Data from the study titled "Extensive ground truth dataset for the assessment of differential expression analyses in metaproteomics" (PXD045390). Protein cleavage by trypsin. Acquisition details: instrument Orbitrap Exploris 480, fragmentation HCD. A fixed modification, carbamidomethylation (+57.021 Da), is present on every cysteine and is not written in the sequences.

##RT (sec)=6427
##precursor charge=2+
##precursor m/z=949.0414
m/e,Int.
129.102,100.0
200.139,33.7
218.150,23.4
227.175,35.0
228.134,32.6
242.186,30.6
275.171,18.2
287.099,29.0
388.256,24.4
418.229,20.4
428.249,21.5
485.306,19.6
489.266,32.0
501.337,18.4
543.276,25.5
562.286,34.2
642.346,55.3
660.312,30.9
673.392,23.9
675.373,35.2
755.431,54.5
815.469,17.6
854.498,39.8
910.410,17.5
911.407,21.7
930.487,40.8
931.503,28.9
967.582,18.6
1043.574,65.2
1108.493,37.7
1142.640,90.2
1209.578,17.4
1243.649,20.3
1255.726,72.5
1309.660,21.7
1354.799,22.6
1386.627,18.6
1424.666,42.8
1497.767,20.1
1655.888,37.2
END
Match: IKADDVIVIDNLVAAEAK
Probability correct: 90%
Modified residues: none; Chemical formula: C84H145N21O28; Theoretical neutral mass: 1896.0568 Da; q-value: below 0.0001; Residues the ladder does not order: I1-K2, A3-D4, N11-V13, A15-E16, A17-K18
Annotated peaks:
  129.102 y1-H2O
  200.139 y2-H2O
  218.150 y2
  228.134 internal-NL
  242.186 b2
  418.229 y4
  428.249 b4
  489.266 y5
  543.276 b5
  642.346 b6
  755.431 b7
  815.469 y8
  854.498 b8
  930.487 y9
  967.582 b9
  1043.574 y10
  1142.640 y11
  1255.726 y12
  1354.799 y13
  1655.888 y16
Probable co-eluting peptide: NGDLPGASAEWNSLPALGK, charge 2, m/z 948.98; its peaks: b3 287.099, y4 388.256, y5 485.306, y15 1497.767